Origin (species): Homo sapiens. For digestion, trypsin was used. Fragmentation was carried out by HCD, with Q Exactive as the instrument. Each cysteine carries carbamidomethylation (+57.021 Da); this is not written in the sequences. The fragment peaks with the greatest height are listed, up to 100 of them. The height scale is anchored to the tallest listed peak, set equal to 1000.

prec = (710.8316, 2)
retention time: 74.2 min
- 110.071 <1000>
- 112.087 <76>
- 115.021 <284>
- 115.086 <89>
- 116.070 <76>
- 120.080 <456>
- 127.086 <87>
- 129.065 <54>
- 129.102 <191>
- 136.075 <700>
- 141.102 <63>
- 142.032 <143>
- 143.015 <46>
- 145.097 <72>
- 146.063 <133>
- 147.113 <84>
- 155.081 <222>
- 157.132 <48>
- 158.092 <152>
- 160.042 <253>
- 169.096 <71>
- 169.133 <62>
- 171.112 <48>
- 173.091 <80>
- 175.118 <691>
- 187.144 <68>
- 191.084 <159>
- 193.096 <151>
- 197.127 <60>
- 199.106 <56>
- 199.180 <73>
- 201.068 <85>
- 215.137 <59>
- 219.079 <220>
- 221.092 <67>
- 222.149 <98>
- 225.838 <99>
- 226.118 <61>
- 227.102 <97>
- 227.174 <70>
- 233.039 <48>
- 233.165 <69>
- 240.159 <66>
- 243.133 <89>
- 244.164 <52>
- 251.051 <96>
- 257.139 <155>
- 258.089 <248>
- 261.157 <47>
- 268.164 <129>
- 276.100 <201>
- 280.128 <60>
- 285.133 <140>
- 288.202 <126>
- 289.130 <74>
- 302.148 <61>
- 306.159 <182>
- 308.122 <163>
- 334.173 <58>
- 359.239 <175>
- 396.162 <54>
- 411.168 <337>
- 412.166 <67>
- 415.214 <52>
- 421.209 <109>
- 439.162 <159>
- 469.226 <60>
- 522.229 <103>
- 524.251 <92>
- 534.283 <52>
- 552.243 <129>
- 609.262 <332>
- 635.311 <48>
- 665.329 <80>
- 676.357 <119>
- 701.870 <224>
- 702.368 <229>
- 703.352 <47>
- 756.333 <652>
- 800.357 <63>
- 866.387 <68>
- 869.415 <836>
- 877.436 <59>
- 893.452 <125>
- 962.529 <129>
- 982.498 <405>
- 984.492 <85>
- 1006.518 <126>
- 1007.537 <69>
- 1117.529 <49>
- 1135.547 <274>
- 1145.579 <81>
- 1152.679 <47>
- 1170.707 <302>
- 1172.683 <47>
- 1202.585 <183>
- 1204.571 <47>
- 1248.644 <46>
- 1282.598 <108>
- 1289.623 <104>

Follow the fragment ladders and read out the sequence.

The precursor has m/z 710.8316 and charge 2+, which gives a neutral mass of 1419.649 Da.

y ions read from the C-terminal end; the starting point is water plus a proton (19.018):
y1 175.118: +156.100 = R
y2 306.159: +131.041 = M
y4 522.229: +216.070 = a gap that may be D + T, or E + S (this step gives no order)
y5 609.262: +87.033 = S
y6 756.333: +147.071 = F
y7 869.415: +113.082 = L/I
y8 982.498: +113.083 = L/I
y10 1202.585: +220.087 = a gap that may be G + Y (this step gives no order)
y11 1289.623: +87.038 = S
Mass difference, last y ion to MH+: 131.03 = M

b series, N-terminal residue first, counted from a proton (1.007):
b2 219.079: +218.072 = a gap that may be A + M(+15.99), or M + S (this step gives no order)
b3 276.100: +57.021 = G
b4 439.162: +163.062 = Y
b5 552.243: +113.081 = L/I
b6 665.329: +113.086 = L/I

What the steps support is MSGYLLFS{216.070}MR; they leave the rest open. Read L as L or I.

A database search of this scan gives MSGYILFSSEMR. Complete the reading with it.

SE weighs 216.075, for the gap of 216.070.
Its calculated mass is 1419.653 Da, and the precursor gives 1419.649.

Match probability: 99%
Annotation: 869.415 [y7] | 136.075 [imm. Y] | 175.118 [y1] | 756.333 [y6] | 120.080 [imm. F] | 982.498 [y8] | 411.168 [a4] | 609.262 [y5] | 258.089 [b3-H2O] | 219.079 [b2] | 276.100 [b3] | 1202.585 [y10] | 306.159 [y2] | 308.122 [internal SGY] | 191.084 [a2] | 439.162 [b4] | 158.092 [y1-NH3] | 193.096 [internal GY-CO] | 552.243 [b5] | 421.209 [internal SGYI] | 1289.623 [y11] | 522.229 [y4] | 524.251 [a5] | 201.068 [b2-H2O] | 665.329 [b6] | 112.087 [imm. R-NH3] | 289.130 [y2-NH3] | 199.180 [internal IL-CO] | 227.174 [internal IL] | 233.165 [internal LF-CO] | 221.092 [internal GY] | 334.173 [internal GYI] | 261.157 [internal LF]